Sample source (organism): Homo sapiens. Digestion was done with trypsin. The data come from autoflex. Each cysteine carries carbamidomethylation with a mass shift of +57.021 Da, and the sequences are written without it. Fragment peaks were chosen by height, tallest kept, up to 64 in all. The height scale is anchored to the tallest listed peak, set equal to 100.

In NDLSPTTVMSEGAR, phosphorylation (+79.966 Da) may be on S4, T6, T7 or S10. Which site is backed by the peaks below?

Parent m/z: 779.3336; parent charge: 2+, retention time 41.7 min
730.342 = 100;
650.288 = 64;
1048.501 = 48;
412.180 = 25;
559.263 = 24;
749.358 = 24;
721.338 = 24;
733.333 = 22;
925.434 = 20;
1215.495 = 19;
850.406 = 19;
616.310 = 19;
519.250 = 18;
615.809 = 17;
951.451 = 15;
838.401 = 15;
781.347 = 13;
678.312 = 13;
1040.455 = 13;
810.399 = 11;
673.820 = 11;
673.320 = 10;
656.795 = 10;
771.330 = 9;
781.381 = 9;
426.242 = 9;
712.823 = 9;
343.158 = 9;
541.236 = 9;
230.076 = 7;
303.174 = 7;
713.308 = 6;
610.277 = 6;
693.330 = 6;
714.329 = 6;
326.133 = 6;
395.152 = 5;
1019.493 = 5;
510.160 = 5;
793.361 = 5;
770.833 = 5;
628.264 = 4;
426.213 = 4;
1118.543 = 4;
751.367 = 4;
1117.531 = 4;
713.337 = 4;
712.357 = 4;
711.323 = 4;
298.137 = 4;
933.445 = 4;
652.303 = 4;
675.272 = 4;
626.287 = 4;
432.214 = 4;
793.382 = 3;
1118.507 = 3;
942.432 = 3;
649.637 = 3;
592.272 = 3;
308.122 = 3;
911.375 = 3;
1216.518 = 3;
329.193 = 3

Looking at b4 at 510.160, y9 at 951.451 and y10 at 1048.501, the match is with S4, not with T6. When tested against y8 at 850.406, y9 at 951.451 and y10 at 1048.501, the placement at S4 holds and the placement at T7 does not. Fits S4, not S10: y6 at 650.288, y7 at 749.358 and y10 at 1048.501. The modification is on S4: NDLS[Phospho]PTTVMSEGAR.

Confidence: confident, 99%
Ions assigned: 230.076: b2, 303.174: y3, 326.133: b3-NH3, 343.158: b3, 412.180: b4-H3PO4, 432.214: y4, 510.160: b4, 519.250: y5, 559.263: y11-H3PO4^2, 610.277: b6-H3PO4, 615.809: y12-H3PO4^2, 616.310: y12-H3PO4^2 isotope, 650.288: y6, 673.320: y13-H3PO4^2, 673.820: y13-H3PO4^2 isotope, 711.323: b7-H3PO4, 713.308: y13-H2O^2, 730.342: precursor-H3PO4^2, 749.358: y7, 770.833: precursor-NH3^2, 810.399: b8-H3PO4, 850.406: y8, 933.445: y9-H2O, 951.451: y9, 1048.501: y10, 1117.531: y11-H3PO4, 1118.543: y11-H3PO4 isotope, 1215.495: y11